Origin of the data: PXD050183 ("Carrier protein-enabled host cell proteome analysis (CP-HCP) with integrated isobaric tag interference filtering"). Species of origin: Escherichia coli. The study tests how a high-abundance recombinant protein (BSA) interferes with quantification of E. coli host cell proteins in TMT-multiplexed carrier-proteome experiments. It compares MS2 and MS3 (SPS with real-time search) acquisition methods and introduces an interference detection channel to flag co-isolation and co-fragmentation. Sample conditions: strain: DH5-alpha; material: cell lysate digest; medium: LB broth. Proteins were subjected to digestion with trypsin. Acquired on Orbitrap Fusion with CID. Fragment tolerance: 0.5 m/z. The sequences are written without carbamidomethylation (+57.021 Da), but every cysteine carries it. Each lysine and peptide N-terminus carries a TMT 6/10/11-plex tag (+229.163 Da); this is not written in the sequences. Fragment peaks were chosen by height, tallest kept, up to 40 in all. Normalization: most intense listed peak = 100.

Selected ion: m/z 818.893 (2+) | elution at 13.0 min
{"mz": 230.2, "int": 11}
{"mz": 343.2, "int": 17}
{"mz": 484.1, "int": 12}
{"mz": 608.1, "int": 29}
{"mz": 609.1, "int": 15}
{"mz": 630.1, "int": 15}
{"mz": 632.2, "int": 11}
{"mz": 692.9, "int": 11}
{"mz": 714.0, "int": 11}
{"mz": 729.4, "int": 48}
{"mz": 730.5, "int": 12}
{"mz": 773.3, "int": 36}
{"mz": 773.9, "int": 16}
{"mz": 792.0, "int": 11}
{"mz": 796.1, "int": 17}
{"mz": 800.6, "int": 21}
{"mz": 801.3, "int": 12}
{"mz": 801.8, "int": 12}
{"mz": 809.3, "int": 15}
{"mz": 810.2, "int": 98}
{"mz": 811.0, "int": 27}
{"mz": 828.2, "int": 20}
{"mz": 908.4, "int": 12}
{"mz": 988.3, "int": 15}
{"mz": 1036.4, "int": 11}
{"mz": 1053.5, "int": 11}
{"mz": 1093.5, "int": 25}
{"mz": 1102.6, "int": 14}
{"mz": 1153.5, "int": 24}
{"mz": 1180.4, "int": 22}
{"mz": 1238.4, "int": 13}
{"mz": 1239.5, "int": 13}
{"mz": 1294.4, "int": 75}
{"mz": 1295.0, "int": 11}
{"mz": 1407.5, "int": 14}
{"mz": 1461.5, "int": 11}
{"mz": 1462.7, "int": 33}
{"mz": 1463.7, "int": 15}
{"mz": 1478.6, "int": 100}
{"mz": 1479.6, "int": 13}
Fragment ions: [(809.3, "y6"), (908.4, "y7"), (1036.4, "y8"), (1093.5, "y9"), (1180.4, "y10"), (1294.4, "y11"), (343.2, "b1"), (729.4, "b5"), (1102.6, "b8"), (1462.7, "b11"), (632.2, "y5-17"), (810.2, "precursor-18(2+)"), (730.5, "b5 isotope"), (1463.7, "b11 isotope")]
Top candidate: INSGQVCNCAER
Certainty: 0.99
Other contenders: -
Mods: only the fixed ones
Molecular formula: C61[13C]4H110N21[15N]O23S2
Cleavages seen: 8 of 11
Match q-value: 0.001
Protein: Lactaldehyde dehydrogenase (aldA, P25553)
Measured neutral mass: 1635.771 Da